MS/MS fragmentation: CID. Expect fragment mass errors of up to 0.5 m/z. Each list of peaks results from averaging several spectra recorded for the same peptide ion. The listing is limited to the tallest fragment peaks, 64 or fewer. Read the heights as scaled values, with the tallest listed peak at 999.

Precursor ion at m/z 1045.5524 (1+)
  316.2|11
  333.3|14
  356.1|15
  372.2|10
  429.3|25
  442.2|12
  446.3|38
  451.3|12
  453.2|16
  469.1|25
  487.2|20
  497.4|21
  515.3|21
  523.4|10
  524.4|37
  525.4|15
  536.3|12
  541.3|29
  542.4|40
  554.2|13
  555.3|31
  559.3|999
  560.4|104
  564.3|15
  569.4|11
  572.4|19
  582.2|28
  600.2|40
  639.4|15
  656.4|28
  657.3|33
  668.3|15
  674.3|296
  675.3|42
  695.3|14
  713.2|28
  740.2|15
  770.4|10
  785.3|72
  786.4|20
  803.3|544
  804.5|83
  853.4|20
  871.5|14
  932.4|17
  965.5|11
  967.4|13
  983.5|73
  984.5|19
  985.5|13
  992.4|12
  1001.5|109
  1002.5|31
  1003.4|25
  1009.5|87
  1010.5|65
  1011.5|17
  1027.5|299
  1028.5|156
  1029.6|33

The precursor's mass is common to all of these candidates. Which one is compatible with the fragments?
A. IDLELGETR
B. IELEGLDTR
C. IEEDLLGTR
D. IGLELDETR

C - IEEDLLGTR.

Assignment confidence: confident, 99%
Fragment matches: 559.3 y5, 674.3 y6, 803.3 y7, 469.1 b4-H2O, 582.2 b5-H2O, 853.4 b8-H2O, 1027.5 parent-H2O, 560.4 y5 iso1, 675.3 y6 iso1